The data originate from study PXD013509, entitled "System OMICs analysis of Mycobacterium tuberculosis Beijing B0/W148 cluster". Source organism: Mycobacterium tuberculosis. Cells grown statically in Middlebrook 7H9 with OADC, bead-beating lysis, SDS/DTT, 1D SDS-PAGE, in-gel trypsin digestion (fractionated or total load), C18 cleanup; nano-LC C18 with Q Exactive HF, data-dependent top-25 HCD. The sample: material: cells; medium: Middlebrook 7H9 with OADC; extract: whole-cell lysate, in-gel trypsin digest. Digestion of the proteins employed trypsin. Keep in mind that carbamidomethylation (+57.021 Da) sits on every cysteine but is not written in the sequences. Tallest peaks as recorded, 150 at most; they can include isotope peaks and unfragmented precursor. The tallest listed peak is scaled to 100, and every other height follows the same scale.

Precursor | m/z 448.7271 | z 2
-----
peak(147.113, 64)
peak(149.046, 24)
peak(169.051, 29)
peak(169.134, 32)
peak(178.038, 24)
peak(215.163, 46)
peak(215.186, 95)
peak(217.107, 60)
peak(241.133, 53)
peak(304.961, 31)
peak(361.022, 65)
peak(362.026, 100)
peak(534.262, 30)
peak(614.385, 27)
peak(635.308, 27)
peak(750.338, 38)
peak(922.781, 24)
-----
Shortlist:
1. TRFETDK - 0.95
PTMs: none; Calculated mass: 895.4399 Da; Precursor error: -0.3 ppm; Bond coverage: 3 of 6; From protein: Adenosylhomocysteinase (ahcY, P9WGV3); Protein positions: 196-202; Neutral mass: 895.440 Da
Assigned peaks: y1 at 147.113, b4 at 534.262, b5 at 635.308, b6 at 750.338, b2-NH3 at 241.133